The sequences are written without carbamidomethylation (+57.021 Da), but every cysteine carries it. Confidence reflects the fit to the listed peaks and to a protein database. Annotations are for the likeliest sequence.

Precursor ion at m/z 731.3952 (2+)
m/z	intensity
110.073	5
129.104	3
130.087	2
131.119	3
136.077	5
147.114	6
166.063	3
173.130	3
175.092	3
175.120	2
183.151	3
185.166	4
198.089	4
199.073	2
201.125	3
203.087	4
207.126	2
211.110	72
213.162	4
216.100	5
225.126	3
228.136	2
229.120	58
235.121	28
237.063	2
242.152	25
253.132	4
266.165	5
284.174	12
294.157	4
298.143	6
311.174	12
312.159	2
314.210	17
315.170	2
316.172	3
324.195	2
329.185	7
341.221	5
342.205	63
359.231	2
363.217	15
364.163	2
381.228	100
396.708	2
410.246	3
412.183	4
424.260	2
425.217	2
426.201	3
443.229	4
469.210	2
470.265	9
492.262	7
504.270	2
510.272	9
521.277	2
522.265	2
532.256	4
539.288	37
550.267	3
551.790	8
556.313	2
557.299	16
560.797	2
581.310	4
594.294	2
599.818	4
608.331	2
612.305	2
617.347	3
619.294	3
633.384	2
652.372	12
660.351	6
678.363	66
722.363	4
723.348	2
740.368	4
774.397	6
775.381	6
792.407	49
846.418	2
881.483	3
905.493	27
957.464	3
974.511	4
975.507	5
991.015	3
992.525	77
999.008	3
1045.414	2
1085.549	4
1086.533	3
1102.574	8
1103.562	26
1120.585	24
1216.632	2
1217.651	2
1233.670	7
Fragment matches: 147.114 = y1 +K, 284.174 = y2 +H, 381.228 = y3 +P, 510.272 = y4 +E, 581.310 = y5 +A, 678.363 = y6 +P, 792.407 = y7 +N, 396.708 = y7++, 905.493 = y8 +I, 992.525 = y9 +S, 1120.585 = y10 +Q, 560.797 = y10++, 1233.670 = y11 +L, 229.120 = b2 +(ac)-SV, 342.205 = b3 +L, 470.265 = b4 +Q, 557.299 = b5 +S, 881.483 = b8 +INP, 129.104 = y1-H2O, 130.087 = y1-NH3, 266.165 = y2-H2O, 363.217 = y3-H2O, 492.262 = y4-H2O, 660.351 = y6-H2O, 774.397 = y7-H2O, 775.381 = y7-NH3, 974.511 = y9-H2O, 975.507 = y9-NH3, 1102.574 = y10-H2O, 1103.562 = y10-NH3, 551.790 = y10-H2O++, 1216.632 = y11-NH3, 608.331 = y11-H2O++, 211.110 = b2-H2O, 324.195 = b3-H2O, 539.288 = b5-H2O, 652.372 = b6-H2O, 201.125 = a2, 314.210 = a3, 185.166 = internal VL-CO, 198.089 = internal QS-H2O, 207.126 = internal PH-CO, 213.162 = internal VL, 216.100 = internal QS, 228.136 = internal IN, 235.121 = internal PH, 242.152 = internal LQ, 298.143 = internal PAE, 311.174 = internal LQS-H2O, 315.170 = internal SIN, 329.185 = internal LQS, 341.221 = internal VLQ, 364.163 = internal EPH, 443.229 = internal QSIN, 532.256 = internal PAEPH, 110.073 = immonium H
Top candidate: (ac)-SVLQSINPAEPHK (confidence 99%)
PTMs: acetylation on the N-terminus
Molecular formula: C64H104N18O21
Precursor error: +9.2 ppm
Explained intensity: 88%
Bonds covered: 11 of 12
Source protein: Semaphorin-7A (SEMA7A, O75326)
Location: 527-539
Stretches of unproven order: S1-V2

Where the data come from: The sample comes from Homo sapiens. The peptides result from digestion with trypsin. Fragmentation method: HCD.